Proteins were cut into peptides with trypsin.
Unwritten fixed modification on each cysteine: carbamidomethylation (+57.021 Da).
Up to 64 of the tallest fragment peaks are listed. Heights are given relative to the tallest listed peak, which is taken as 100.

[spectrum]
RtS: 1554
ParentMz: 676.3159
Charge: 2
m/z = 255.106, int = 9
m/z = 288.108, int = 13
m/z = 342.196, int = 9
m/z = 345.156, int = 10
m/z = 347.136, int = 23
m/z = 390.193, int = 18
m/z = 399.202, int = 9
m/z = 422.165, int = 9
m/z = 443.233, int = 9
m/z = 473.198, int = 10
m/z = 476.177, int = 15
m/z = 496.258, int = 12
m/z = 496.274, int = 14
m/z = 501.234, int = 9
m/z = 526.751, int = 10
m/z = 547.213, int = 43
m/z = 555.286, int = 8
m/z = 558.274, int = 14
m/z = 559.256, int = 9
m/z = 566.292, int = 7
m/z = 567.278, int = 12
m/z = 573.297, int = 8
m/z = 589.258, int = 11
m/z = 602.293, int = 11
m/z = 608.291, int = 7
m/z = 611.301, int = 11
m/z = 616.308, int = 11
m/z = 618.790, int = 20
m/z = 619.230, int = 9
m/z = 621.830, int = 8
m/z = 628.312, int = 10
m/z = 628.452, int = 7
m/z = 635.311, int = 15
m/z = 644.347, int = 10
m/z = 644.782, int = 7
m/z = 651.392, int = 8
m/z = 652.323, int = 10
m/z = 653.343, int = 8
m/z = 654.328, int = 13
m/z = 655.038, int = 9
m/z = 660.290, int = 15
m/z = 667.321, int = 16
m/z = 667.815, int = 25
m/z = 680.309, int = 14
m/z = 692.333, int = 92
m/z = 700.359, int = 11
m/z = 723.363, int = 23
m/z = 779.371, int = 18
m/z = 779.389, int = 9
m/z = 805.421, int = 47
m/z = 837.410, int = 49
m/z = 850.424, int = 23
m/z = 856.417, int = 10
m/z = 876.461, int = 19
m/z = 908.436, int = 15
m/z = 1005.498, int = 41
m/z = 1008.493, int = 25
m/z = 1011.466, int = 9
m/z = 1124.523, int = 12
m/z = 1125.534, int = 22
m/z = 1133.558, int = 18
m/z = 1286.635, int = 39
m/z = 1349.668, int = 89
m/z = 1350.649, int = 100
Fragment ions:
* 635.31 = y5
* 692.33 = y6 +G
* 805.42 = y7 +L
* 876.46 = y8 +A
* 1005.50 = y9 +E
* 1133.56 = y10 +Q
* 567.28 = y10²⁺
* 347.14 = b3 +M(ox)AQ
* 476.18 = b4 +E
* 547.21 = b5 +A
* 660.29 = b6 +L
* 558.27 = y10-H2O²⁺
* 667.32 = precursor-H2O²⁺
* 667.82 = precursor-NH3²⁺
Peptide call: M(ox)AQEALGMVETR
Chance of being right: 0.99
Mods: oxidation on M1 | Precursor error: -7.3 ppm | Matched intensity: 33% | Bonds covered: 6 of 11 | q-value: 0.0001 | Precursor neutral mass: 1350.617 Da | Order taken from the database: M1-A2, M8-R12